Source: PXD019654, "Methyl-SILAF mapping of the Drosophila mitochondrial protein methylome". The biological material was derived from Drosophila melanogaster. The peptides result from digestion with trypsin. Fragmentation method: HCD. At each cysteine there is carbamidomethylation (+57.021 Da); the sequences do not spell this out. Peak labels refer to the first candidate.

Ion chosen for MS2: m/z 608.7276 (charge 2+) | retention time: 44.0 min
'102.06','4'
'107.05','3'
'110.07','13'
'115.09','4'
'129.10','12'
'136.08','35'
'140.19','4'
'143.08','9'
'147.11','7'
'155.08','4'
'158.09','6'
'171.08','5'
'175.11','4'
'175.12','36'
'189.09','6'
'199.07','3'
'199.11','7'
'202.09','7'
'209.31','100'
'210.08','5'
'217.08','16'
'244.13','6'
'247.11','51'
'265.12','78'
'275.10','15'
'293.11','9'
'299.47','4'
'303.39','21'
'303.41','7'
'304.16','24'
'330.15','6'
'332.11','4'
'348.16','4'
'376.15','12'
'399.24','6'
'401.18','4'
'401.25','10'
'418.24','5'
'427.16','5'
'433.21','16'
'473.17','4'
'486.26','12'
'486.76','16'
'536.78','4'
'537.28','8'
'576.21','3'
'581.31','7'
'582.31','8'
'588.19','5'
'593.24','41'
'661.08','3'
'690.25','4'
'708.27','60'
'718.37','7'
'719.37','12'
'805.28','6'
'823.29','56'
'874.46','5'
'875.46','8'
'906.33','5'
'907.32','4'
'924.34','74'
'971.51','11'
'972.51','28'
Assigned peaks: 175.12 y1, 304.16 y2, 433.21 y3, 593.24 y4, 708.27 y5, 823.29 y6, 924.34 y7, 293.11 b2, 158.09 y1-NH3, 576.21 y4-NH3, 690.25 y5-H2O, 805.28 y6-H2O, 906.33 y7-H2O, 907.32 y7-NH3, 275.10 b2-H2O, 376.15 b3-H2O, 102.06 a1, 265.12 a2, 189.09 internal TD-CO, 199.07 internal TD-H2O, 217.08 internal TD, 332.11 internal TDD, 136.08 immonium Y
Top hit: EYTDDCEER
Estimated confidence: 99%
Not ruled out: none
Mods: only the fixed ones
Molecular formula: C47H69N13O23S
Theoretical neutral mass: 1215.4350 Da
Cleavages seen: 7 of 8
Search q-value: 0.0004
From protein: Mitochondrial ribosomal protein L48, isoform A (mRpL48, Q9VQ35)
Order taken from the database: E1-Y2